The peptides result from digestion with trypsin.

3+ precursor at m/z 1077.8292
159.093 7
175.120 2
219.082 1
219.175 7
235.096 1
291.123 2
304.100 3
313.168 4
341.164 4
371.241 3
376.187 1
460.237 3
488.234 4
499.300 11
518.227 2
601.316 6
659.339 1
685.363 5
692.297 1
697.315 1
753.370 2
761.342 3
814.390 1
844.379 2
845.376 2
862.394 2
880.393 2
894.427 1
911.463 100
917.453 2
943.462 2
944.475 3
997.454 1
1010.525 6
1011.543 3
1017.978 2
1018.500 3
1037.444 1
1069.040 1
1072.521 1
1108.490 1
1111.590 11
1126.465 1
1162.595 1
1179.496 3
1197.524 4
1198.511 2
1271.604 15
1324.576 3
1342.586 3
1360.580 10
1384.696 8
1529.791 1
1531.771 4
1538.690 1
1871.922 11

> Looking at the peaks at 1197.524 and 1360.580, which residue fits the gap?
A difference of 163.056 is observed; it matches tyrosine (Y), residue mass 163.063.

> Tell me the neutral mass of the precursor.
The value is 3230.466 Da, the product of (m/z − 1.00728) and 3.

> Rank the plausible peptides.
DMGLTSSFESAAYPGWFLC[Carbamidomethyl]TVPEADQPVR - 99%

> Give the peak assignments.
- 159.093: immonium W
- 175.120: y1
- 219.082: a2
- 304.100: b3
- 341.164: int PGW
- 371.241: y3
- 488.234: int PGWF
- 499.300: y4
- 518.227: b5
- 601.316: int PGWFL
- 685.363: y6
- 692.297: b7
- 814.390: y7
- 894.427: y8-NH3
- 911.463: y8
- 1010.525: y9
- 1017.978: y17^2
- 1037.444: b10-H2O
- 1111.590: y10
- 1126.465: b11
- 1179.496: b12-H2O
- 1197.524: b12
- 1271.604: y11
- 1342.586: b13-H2O
- 1360.580: b13
- 1384.696: y12
- 1531.771: y13
- 1871.922: y16

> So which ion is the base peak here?
The ion at m/z 911.463 is y8, corresponding to the last 8 residues (PEADQPVR), charge 1+.